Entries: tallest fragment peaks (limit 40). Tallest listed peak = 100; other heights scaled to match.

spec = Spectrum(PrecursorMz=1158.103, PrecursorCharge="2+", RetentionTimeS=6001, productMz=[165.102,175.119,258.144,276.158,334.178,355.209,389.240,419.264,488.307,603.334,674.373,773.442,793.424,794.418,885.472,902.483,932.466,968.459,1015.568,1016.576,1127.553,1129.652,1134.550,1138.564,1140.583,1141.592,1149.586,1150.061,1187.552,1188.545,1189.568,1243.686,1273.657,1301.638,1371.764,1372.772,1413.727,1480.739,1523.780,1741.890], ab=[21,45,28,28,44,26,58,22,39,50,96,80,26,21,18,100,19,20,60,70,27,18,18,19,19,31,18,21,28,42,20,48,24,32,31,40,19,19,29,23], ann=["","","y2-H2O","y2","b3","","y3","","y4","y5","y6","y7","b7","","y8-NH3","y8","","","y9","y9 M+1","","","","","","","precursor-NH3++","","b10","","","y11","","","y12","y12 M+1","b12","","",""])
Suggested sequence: LYGIQAFC[Trioxidation]KDLLEVADVLEK, very likely
PTMs: trioxidation on C8 | Chemical formula: C104H167N23O34S | Calculated mass: 2314.1767 Da | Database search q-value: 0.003 | Protein: GrpE protein homolog 1, mitochondrial (GRPEL1, Q9HAV7) | Residues: 101-120 | Organism: Homo sapiens | Order taken from the database: L1-G3, I4-F7, E19-K20

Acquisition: Species of origin: Homo sapiens. Sample conditions: material: cells; extract: anti-Flag immunoprecipitation. Digestion was done with trypsin. MS2 spectra: HCD, acquired on Q Exactive HF.